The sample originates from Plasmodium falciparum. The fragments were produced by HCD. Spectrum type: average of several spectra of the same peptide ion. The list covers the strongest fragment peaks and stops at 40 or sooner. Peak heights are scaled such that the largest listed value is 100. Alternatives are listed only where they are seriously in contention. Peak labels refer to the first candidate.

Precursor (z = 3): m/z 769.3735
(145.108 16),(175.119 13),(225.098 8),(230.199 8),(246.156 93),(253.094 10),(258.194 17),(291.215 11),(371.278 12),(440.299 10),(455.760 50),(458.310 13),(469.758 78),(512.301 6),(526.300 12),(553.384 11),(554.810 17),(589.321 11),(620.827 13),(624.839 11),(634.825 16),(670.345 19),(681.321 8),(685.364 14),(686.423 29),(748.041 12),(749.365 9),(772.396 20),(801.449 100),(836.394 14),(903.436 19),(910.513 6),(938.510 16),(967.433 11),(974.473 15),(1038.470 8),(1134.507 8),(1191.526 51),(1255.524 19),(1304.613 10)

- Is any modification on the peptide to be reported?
  Yes, list an iTRAQ 4-plex tag on the N-terminus, carbamidomethylation on C10 and oxidation on M16.

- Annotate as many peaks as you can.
  - 175.119: y1
- 246.156: y2
- 749.365: y7
- 836.394: y8
- 967.433: y9
- 1038.470: y10
- 1255.524: y12
- 258.194: b1
- 371.278: b2
- 458.310: b3
- 686.423: b5
- 801.449: b6
- 938.510: b7
- 469.758: b7^2
- 526.300: b8^2
- 554.810: b9^2
- 634.825: b10^2
- 670.345: b11^2
- 685.364: y7-CH4SO
- 772.396: y8-CH4SO
- 903.436: y9-CH4SO
- 974.473: y10-CH4SO
- 1134.507: y11-CH4SO
- 1191.526: y12-CH4SO
- 1304.613: y13-CH4SO
- 440.299: b3-H2O
- 553.384: b4-H2O
- 230.199: a1
- 910.513: a7
- 748.041: parent-CH4SO^3
- 225.098: internal DH-CO
- 253.094: internal DH
- 145.108: intact tag

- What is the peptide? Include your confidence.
  1) [iTRAQ4plex]-LLSIDDHIGC[Carbamidomethyl]AMSGLM[Oxidation]ADAR | 99%

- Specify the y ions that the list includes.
  y1, y2, y7, y8, y9, y10 and y12.